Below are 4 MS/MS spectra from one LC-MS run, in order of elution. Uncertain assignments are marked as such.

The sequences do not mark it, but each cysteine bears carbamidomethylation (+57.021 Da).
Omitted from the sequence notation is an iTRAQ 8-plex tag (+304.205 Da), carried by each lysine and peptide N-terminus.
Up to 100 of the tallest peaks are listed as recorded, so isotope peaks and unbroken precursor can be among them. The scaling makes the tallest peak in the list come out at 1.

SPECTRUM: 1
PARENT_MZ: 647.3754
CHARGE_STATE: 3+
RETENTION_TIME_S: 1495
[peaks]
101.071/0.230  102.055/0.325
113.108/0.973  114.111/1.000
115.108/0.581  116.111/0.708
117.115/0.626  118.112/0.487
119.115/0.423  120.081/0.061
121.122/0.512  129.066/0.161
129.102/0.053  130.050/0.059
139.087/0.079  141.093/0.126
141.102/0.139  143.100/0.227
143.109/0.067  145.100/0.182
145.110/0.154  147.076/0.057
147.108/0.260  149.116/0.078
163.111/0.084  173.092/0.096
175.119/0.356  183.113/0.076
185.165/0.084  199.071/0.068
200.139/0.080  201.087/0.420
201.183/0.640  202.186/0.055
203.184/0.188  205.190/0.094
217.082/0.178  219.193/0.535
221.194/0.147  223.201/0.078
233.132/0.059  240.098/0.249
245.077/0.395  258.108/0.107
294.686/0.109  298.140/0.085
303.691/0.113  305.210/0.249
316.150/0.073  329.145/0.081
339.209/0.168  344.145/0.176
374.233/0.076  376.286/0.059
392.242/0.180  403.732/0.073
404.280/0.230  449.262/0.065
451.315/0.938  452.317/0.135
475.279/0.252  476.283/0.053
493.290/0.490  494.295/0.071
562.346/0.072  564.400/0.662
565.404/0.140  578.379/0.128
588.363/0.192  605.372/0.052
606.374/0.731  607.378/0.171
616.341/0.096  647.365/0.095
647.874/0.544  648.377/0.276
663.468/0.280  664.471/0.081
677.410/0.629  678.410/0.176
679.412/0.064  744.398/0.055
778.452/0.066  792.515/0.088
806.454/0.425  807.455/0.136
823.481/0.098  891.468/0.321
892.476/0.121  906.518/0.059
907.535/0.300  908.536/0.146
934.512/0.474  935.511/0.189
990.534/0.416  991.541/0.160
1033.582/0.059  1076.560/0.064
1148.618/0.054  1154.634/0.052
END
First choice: STIAEQVN[Deamidated]EVLK
Reliability: confident, 99%
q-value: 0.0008
Protein: Glyceraldehyde-3-phosphate dehydrogenase (MAE_25030, B0JHH3)
Ion assignments:
451.315: y1 +K
564.400: y2 +L
663.468: y3 +V
792.515: y4 +E
907.535: y5 +N[Deamidated]
392.242: b1 +S
493.290: b2 +T
606.374: b3 +I
677.410: b4 +A
806.454: b5 +E
934.512: b6 +Q
1033.582: b7 +V
1148.618: b8 +N[Deamidated]
475.279: b2-18
588.363: b3-18
578.379: a3
778.452: a5
906.518: a6
329.145: AEQ internal
344.145: VN[Deamidated]E internal
101.071: imm Q
102.055: imm E
305.210: intact tag
113.108: tag reporter
114.111: tag reporter
115.108: tag reporter
116.111: tag reporter
117.115: tag reporter
118.112: tag reporter
119.115: tag reporter
121.122: tag reporter
452.317: y1 13C
476.283: b2-18 13C
494.295: b2 13C
565.404: y2 13C
607.378: b3 13C
664.471: y3 13C
678.410: b4 13C
679.412: b4 13C2
807.455: b5 13C
908.536: y5 13C
935.511: b6 13C

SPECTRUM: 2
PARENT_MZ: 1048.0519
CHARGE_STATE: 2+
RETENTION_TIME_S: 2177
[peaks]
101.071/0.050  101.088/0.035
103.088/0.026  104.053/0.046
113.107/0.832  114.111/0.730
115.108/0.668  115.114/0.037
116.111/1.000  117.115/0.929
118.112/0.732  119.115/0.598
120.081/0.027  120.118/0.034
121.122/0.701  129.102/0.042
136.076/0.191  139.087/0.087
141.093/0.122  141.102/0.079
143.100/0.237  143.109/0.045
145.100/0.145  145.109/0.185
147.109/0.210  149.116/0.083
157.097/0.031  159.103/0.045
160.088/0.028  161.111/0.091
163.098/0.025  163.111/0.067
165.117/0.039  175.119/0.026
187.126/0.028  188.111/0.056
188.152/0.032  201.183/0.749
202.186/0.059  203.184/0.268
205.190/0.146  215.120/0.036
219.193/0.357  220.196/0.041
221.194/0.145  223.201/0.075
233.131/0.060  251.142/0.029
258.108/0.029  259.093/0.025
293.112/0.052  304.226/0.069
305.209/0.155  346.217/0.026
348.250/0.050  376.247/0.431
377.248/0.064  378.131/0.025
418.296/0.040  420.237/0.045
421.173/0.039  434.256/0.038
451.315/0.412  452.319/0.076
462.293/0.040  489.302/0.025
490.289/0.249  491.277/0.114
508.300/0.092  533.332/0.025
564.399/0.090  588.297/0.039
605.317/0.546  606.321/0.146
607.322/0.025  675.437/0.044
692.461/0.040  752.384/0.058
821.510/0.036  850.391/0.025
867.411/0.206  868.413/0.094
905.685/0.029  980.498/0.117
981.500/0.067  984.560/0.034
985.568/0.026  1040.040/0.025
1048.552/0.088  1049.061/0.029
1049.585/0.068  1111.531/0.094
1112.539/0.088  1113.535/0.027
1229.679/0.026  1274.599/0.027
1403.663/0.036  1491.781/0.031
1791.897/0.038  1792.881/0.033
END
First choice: ANN[Deamidated]FDLMYEQIK
Reliability: leaning, 75%
Next best: AN[Deamidated]NFDLMYEQIK (doubtful, 25%)
Protein: phosphoribulokinase (prk, B0JPU3)
Ion assignments (top candidate):
451.315: y1 +K
564.399: y2 +I
692.461: y3 +Q
821.510: y4 +E
984.560: y5 +Y
376.247: b1 +A
490.289: b2 +N
605.317: b3 +N[Deamidated]
752.384: b4 +F
867.411: b5 +D
980.498: b6 +L
1111.531: b7 +M
1274.599: b8 +Y
675.437: y3-17
588.297: b3-17
850.391: b5-17
348.250: a1
462.293: a2
378.131: N[Deamidated]FD internal
421.173: YEQ internal
101.071: imm Q
104.053: imm M
136.076: imm Y
305.209: intact tag
113.107: tag reporter
114.111: tag reporter
115.108: tag reporter
115.114: tag reporter
116.111: tag reporter
117.115: tag reporter
118.112: tag reporter
119.115: tag reporter
120.118: tag reporter
121.122: tag reporter
377.248: b1 13C
452.319: y1 13C
606.321: b3 13C
607.322: b3 13C2
868.413: b5 13C
981.500: b6 13C
985.568: y5 13C
1112.539: b7 13C
1113.535: b7 13C2

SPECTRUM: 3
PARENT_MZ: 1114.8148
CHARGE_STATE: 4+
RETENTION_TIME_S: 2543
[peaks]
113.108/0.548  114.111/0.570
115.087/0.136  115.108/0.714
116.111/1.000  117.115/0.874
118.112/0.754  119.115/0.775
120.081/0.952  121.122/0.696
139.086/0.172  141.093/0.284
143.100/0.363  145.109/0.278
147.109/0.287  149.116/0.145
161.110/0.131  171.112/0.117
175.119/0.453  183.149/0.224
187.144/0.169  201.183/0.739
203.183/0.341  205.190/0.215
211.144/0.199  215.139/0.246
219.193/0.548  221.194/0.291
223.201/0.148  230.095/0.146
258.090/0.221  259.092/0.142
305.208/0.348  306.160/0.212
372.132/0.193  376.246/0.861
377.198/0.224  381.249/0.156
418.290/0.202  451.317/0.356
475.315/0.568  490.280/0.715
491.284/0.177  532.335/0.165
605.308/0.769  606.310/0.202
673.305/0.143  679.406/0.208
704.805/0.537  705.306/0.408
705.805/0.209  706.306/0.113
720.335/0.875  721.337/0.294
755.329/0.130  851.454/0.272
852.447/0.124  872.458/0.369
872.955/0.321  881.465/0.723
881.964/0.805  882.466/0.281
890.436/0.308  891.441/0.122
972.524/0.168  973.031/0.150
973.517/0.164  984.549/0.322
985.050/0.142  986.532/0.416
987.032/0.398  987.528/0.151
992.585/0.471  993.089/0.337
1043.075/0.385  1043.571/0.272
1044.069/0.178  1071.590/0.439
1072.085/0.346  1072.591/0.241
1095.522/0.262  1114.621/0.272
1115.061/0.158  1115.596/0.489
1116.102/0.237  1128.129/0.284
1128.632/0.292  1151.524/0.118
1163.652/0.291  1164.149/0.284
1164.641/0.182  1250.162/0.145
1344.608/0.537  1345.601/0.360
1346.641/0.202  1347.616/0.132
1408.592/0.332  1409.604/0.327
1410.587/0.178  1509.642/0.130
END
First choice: AVGFGDEDFSKPIIGIANGFSTITPCNM[Oxidation]GIN[Deamidated]DLAMR at M+2
Reliability: fairly confident, 90%
Protein: Dihydroxy-acid dehydratase (ilvD, B0JJP7)
Ion assignments:
175.119: y1 +R
306.160: y2 +M
377.198: y3 +A
490.280: y4 +L
605.308: y5 +D
720.335: y6 +N[Deamidated]
890.436: y8 +GI
1151.524: y10 +NM[Oxidation]
1408.592: y12 +PC
704.805: y12^2
1509.642: y13 +T
755.329: y13^2
376.246: b1 +A
475.315: b2 +V
532.335: b3 +G
679.406: b4 +F
851.454: b6 +GD
1095.522: b8 +ED
881.465: b11^2 +FSK
986.532: b13^2 +PI
1043.075: b14^2 +I
1071.590: b15^2 +G
1128.129: b16^2 +I
1163.652: b17^2 +A
1344.608: y12-64
872.458: b11-18^2
171.112: IG internal
183.149: PI-28 internal
187.144: TI-28 internal
211.144: PI internal
215.139: TI internal
230.095: PC-28 internal
258.090: PC internal
372.132: PCN internal
381.249: PIIG internal
113.108: tag reporter
114.111: tag reporter
115.108: tag reporter
116.111: tag reporter
117.115: tag reporter
118.112: tag reporter
119.115: tag reporter
121.122: tag reporter
491.284: y4 13C
606.310: y5 13C
705.306: y12^2 13C
705.805: y12^2 13C2
706.306: y12^2 13C3
721.337: y6 13C
872.955: b11-18^2 13C
881.964: b11^2 13C
882.466: b11^2 13C2
891.441: y8 13C
987.032: b13^2 13C
987.528: b13^2 13C2
1043.571: b14^2 13C
1044.069: b14^2 13C2
1072.085: b15^2 13C
1072.591: b15^2 13C2
1128.632: b16^2 13C
1164.149: b17^2 13C
1164.641: b17^2 13C2
1345.601: y12-64 13C
1409.604: y12 13C

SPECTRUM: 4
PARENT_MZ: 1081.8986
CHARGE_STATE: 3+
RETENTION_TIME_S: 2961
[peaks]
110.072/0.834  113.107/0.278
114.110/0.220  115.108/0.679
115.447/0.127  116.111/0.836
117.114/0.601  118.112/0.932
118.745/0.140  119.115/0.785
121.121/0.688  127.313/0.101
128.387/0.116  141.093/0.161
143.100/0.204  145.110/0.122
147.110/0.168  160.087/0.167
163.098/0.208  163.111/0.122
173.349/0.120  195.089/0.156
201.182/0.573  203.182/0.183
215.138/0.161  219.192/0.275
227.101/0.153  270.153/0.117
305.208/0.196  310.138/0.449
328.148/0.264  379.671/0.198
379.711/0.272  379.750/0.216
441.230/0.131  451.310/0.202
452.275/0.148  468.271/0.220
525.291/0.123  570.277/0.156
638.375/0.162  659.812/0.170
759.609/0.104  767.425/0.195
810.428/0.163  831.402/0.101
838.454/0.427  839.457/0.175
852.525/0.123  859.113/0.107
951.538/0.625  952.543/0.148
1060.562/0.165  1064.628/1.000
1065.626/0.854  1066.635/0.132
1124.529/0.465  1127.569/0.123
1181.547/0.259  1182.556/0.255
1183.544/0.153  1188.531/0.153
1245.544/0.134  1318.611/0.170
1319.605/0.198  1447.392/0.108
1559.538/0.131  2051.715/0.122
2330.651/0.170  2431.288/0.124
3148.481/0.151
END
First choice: YGIEAILPETIELIHGPGCPVCVM[Oxidation]PR at M+2
Reliability: fairly confident, 90%
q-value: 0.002
Protein: Hydrogenase expression/formation protein (hypD, B0JKE7)
Ion assignments:
1188.531: y10
1245.544: y11 +G
468.271: b1 +Y
525.291: b2 +G
638.375: b3 +I
767.425: b4 +E
838.454: b5 +A
951.538: b6 +I
1064.628: b7 +L
810.428: y7-64
1124.529: y10-64
1181.547: y11-64
1318.611: y12-64
310.138: PET-18 internal
328.148: PET internal
441.230: LPET internal
110.072: imm H
305.208: intact tag
113.107: tag reporter
114.110: tag reporter
115.108: tag reporter
116.111: tag reporter
117.114: tag reporter
118.112: tag reporter
119.115: tag reporter
121.121: tag reporter
839.457: b5 13C
952.543: b6 13C
1065.626: b7 13C
1066.635: b7 13C2
1182.556: y11-64 13C
1319.605: y12-64 13C

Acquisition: Sample source (organism): Microcystis aeruginosa. Conditions of this sample: strain: FACHB-905; material: cells; medium: BG-11 with varied phosphorus; time: 7 days; mixed conditions: phosphorus 5.4 mg/L (2 replicates), 0.054 mg/L (3 replicates), 0 mg/L (3 replicates); fraction: SCX fraction 5. Cleaved with trypsin. Peptides were fragmented with HCD and the spectra were recorded on Q Exactive HF.